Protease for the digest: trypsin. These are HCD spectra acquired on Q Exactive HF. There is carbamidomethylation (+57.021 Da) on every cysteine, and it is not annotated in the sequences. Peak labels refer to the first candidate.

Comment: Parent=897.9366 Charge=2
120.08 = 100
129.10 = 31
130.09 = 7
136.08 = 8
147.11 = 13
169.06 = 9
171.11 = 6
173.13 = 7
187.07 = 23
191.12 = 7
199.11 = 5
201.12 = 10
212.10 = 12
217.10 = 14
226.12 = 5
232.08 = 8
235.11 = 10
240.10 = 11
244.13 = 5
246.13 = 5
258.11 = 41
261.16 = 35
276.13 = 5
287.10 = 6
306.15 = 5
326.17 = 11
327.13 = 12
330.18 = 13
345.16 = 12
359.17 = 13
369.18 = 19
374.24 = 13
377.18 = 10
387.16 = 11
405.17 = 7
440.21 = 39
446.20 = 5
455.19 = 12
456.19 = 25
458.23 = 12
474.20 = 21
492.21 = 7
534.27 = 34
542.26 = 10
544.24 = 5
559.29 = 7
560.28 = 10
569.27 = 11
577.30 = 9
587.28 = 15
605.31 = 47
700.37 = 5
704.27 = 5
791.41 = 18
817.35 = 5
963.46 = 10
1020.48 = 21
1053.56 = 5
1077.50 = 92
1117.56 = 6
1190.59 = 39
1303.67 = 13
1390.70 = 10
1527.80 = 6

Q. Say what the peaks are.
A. 147.11 (y1 +K); 261.16 (y2 +N); 374.24 (y3 +I); 534.27 (y4 +C); 605.31 (y5 +A); 791.41 (y7 +SV); 963.46 (y9 +GD); 1020.48 (y10 +G); 1077.50 (y11 +G); 1303.67 (y13 +LI); 1390.70 (y14 +S); 187.07 (b2 +EG); 258.11 (b3 +A); 405.17 (b4 +F); 492.21 (b5 +S); 129.10 (y1-H2O); 130.09 (y1-NH3); 244.13 (y2-NH3); 169.06 (b2-H2O); 240.10 (b3-H2O); 387.16 (b4-H2O); 474.20 (b5-H2O); 587.28 (b6-H2O); 700.37 (b7-H2O); 377.18 (a4); 171.11 (internal IG); 173.13 (internal SL-CO); 201.12 (internal SL); 217.10 (internal FS-H2O); 232.08 (internal AC); 235.11 (internal FS); 276.13 (internal GAF); 287.10 (internal GGGD); 306.15 (internal AFS); 120.08 (imm. F)

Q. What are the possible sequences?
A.
1. EGAFSLIGGGDSVACINK, confident

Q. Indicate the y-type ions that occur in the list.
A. y1, y2, y3, y4, y5, y7, y9, y10, y11, y13 and y14.

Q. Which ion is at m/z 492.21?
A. The ion at m/z 492.21 is b5, corresponding to the first 5 residues (EGAFS), charge 1+.